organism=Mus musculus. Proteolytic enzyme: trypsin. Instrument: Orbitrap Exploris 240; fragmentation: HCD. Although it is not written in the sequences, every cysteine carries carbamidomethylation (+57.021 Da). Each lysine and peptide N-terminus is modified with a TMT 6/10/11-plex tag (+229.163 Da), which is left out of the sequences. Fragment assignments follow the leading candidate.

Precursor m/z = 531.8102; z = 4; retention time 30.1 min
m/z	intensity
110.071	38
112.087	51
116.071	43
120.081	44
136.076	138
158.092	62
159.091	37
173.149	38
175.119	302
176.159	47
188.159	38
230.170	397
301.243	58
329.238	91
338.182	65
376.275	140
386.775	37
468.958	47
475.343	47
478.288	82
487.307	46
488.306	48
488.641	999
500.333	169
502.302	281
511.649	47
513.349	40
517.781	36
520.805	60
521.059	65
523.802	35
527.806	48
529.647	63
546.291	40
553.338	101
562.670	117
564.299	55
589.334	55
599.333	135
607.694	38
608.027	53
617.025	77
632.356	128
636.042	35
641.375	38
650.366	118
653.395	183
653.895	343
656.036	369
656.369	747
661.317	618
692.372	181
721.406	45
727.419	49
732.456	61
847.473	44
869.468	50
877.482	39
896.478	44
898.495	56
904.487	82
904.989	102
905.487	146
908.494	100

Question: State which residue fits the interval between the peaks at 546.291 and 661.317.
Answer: Gap: 115.026 | Match: asparagine (N) with deamidation | Residue mass: 115.027

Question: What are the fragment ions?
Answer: {"immonium R-NH3": 112.09, "immonium Y": 136.08, "y1-NH3": 158.09, "y1": 175.12, "tag ion": 230.17, "a1": 301.24, "b1": 329.24, "b7(3+)": 478.29, "y9(3+)": 488.64, "b9(3+)": 529.65, "b3": 546.29, "b10(3+)": 562.67, "y12(3+)": 599.33, "b11(3+)": 617.03, "b4": 661.32, "y6": 692.37, "y9(2+)": 732.46, "y12(2+)": 898.50}

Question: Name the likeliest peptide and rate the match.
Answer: VCGN(deam)GKKPGVYTR 0.98

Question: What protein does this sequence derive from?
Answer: Complement factor D (Cfd, P03953), residues 229 to 241; number of other genes with the same peptide: 1.

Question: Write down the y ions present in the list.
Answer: y1, y6, y9 and y12.

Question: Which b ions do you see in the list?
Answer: b1, b3, b4, b7, b9, b10 and b11.

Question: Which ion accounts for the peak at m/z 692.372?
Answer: m/z 692.372 is y6: the last 6 residues (PGVYTR), charge 1+.